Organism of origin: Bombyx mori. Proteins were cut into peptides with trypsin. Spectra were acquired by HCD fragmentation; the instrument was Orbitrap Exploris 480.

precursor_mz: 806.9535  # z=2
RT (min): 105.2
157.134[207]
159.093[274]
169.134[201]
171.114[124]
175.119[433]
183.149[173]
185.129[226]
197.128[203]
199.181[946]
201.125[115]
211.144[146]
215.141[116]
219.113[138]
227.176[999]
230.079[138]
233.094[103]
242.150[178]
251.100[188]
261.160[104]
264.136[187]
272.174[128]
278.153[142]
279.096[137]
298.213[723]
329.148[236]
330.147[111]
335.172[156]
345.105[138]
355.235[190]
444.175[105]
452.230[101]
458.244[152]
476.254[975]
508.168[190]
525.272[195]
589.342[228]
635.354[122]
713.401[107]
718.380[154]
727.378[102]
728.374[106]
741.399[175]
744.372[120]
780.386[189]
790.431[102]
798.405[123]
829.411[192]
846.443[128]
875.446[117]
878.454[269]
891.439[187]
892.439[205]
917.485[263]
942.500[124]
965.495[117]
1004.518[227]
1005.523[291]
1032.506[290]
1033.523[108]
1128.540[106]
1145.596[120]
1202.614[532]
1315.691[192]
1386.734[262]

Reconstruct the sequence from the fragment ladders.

Precursor m/z 806.9535 at 2+ works out to 1611.892 Da neutral mass.

y fragments, read from the C-terminus, starting with one water and one proton (19.018):
y2 278.153: +259.135 = a gap consistent with K + M
y4 476.254: +198.101 = a gap consistent with P + T
y5 589.342: +113.088 = L/I
y6 718.380: +129.038 = E
y7 846.443: +128.063 = Q
y8 917.485: +71.042 = A
y9 1032.506: +115.021 = D
y10 1145.596: +113.090 = L/I
y11 1202.614: +57.018 = G
y12 1315.691: +113.077 = L/I
y13 1386.734: +71.043 = A
End of the y ladder to MH+: 226.17 = tentatively L/I + L/I

b ions read from the N-terminal end; the starting point is a proton (1.007):
b2 227.176: +226.169 = tentatively L/I + L/I
b3 298.213: +71.037 = A

Together the steps give [226.169 Da]ALGLDAQEL[198.101 Da][259.135 Da], with each open stretch written as its mass. L stands for leucine or isoleucine, which have the same mass.

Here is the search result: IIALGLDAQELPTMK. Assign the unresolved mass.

The gap of 226.169 is II, calculated 226.168.
The gap of 198.101 is PT, calculated 198.100.
The gap of 259.135 is MK, calculated 259.135.
The whole peptide comes to 1611.891 Da, against 1611.892 measured.

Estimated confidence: very high
Interpreted peaks: 227.176 is b2, 476.254 is y4, 199.181 is a2, 298.213 is b3, 1202.614 is y11, 1032.506 is y9, 917.485 is y8, 1386.734 is y13, 329.148 is internal-AQE, 589.342 is y5, 185.129 is internal-IA, 157.134 is internal-IA-CO, 1315.691 is y12, 829.411 is y7-NH3, 355.235 is internal-IALG, 242.150 is internal-ALG, 741.399 is y14-H2O²⁺, 183.149 is internal-LP-CO, 718.380 is y6, 458.244 is y4-H2O, 211.144 is internal-LP, 278.153 is y2, 846.443 is y7, 171.114 is internal-LG, 1145.596 is y10, 330.147 is internal-PTM, 444.175 is internal-DAQE